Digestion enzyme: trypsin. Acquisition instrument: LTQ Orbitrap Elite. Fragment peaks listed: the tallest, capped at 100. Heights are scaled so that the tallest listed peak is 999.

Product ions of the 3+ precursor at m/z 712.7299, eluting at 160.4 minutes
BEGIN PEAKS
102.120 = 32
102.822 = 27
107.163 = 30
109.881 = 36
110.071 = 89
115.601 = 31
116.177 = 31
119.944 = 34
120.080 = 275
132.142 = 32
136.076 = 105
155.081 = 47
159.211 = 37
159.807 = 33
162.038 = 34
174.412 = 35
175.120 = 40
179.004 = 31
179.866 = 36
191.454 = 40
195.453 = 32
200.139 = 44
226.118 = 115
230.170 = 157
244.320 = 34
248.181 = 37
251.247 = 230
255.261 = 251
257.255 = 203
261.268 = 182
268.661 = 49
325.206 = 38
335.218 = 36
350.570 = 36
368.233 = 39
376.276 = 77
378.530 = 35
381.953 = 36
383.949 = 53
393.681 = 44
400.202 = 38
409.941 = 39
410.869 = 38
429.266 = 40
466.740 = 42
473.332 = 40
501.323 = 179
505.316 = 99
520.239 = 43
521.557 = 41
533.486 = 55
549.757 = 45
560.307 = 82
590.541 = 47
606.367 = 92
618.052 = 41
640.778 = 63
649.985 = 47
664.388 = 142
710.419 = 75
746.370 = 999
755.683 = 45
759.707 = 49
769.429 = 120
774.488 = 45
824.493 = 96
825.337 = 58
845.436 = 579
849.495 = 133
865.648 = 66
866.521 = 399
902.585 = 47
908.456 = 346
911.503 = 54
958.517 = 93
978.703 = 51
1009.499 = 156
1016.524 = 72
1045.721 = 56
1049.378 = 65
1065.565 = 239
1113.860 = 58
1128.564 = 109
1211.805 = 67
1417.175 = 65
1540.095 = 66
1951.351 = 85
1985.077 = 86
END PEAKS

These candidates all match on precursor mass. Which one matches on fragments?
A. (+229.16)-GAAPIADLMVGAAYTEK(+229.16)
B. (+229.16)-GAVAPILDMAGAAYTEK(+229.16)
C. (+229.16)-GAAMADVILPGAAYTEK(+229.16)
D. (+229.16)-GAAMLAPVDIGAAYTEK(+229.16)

C

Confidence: 0.99
What each peak is: 136.076 is Imm-Y; 226.118 is internal-PGA; 230.170 is tag ion; 376.276 is y1; 429.266 is b3; 505.316 is y2; 560.307 is b4; 606.367 is y3; 746.370 is b6; 769.429 is y4; 845.436 is b7; 911.503 is y6; 958.517 is b8
Probably co-isolated: (+229.16)-SALYEDTFIPEVIRPR (3+), giving 175.120 is y1; 501.323 is b3; 664.388 is b4; 866.521 is y7; 908.456 is b6; 1009.499 is b7